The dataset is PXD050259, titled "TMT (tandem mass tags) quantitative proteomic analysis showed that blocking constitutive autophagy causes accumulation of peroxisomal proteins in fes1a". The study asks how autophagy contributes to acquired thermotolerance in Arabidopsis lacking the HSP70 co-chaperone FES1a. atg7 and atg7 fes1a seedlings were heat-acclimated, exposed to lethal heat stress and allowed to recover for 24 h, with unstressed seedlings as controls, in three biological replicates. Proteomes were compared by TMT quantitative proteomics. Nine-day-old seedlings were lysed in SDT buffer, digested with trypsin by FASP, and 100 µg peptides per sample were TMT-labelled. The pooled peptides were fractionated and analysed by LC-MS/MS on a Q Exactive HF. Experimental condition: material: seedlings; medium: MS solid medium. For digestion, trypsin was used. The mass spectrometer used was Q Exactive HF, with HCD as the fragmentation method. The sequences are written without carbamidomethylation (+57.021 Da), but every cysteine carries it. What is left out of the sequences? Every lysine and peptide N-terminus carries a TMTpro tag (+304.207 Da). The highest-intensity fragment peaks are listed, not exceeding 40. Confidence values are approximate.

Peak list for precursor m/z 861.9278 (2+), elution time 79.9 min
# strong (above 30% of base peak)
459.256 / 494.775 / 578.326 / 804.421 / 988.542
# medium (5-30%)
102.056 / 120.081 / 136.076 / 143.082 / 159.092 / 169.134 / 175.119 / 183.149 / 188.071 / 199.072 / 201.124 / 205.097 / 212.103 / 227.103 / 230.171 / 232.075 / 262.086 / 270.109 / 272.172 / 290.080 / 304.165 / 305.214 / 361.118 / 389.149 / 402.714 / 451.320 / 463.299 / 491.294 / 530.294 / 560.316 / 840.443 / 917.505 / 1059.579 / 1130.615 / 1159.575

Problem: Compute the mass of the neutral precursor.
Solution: The expression (m/z − 1.00728) × 2 evaluates to 1721.841 Da.

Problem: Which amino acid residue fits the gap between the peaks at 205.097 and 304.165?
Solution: gap=99.068; residue=valine (V); residue mass=99.068

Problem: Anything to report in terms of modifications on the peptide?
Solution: No, there is none to report.

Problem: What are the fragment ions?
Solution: y1 +W = 205.097 | y2 +V = 304.165 | b1 +W = 491.294 | b2 +S = 578.326 | b4 +PE = 804.421 | b5 +L = 917.505 | b6 +A = 988.542 | b7 +A = 1059.579 | b8 +A = 1130.615 | b2-H2O = 560.316 | a1 = 463.299 | AA internal = 143.082 | PE internal = 227.103 | AC internal = 232.075 | CE-CO internal = 262.086 | CE internal = 290.080 | ACE internal = 361.118 | CEV internal = 389.149 | immonium E = 102.056 | immonium W = 159.092 | tag ion = 305.214

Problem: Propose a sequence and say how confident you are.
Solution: WSPELAAACEVW [0.99]

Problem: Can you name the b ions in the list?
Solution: b1, b2, b4, b5, b6, b7 and b8.